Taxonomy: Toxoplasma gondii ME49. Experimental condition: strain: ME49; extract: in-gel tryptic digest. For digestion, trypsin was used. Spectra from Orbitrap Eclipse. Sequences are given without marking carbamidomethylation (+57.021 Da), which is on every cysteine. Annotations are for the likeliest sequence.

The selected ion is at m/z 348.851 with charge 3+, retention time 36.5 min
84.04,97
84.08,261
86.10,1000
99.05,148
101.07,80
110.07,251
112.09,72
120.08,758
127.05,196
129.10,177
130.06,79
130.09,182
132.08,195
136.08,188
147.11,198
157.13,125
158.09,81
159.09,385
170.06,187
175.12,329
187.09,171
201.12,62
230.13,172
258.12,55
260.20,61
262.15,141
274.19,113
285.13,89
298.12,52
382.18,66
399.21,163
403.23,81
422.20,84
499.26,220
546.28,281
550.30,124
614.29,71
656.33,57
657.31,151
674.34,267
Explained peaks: 175.12 y1 +R | 262.15 y2 +S | 399.21 y3 +H | 546.28 y4 +F | 674.34 y5 +Q | 499.26 b4 | 158.09 y1-NH3 | 382.18 y3-NH3 | 656.33 y5-H2O | 657.31 y5-NH3 | 422.20 y6-NH3^2 | 157.13 a2 | 230.13 internal AW-CO | 258.12 internal AW | 285.13 internal FH | 84.04 imm Q-NH3 | 86.10 imm L/I | 101.07 imm Q | 110.07 imm H | 112.09 imm R-NH3 | 120.08 imm F | 159.09 imm W
Ranking:
1. LAWQFHSR (0.99)
Chemical formula: C49H69N15O11 | Share of listed intensity explained: 66% | Precursor neutral mass: 1043.531 Da